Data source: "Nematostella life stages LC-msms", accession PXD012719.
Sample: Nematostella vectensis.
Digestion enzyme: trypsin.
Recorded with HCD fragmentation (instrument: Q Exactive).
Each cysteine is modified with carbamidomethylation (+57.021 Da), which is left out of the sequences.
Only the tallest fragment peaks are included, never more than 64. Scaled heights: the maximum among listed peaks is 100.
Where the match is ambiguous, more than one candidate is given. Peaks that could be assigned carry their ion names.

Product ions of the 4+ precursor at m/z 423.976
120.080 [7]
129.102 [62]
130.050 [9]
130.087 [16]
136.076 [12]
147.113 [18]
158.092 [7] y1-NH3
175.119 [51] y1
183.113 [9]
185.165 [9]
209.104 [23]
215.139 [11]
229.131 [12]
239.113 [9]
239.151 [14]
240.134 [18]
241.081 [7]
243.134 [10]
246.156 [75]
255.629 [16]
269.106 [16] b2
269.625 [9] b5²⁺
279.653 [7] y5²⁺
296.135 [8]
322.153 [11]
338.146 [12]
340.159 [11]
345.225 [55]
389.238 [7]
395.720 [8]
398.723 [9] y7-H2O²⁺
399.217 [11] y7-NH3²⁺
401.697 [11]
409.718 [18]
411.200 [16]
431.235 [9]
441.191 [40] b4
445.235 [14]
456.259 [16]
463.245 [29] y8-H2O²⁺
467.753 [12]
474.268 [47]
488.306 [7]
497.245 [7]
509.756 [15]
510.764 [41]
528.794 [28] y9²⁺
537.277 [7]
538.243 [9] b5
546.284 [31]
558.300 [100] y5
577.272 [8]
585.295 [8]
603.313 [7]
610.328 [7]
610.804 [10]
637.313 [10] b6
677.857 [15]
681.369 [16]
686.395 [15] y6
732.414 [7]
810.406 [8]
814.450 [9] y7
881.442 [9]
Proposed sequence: MHATPVLEQKPASQR
Certainty: very high, 99%
Close rivals: n/a
Calculated mass: 1691.8777 Da | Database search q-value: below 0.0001 | Order taken from the database: M1-H2, A3-T4, L7-E8, P11-Q14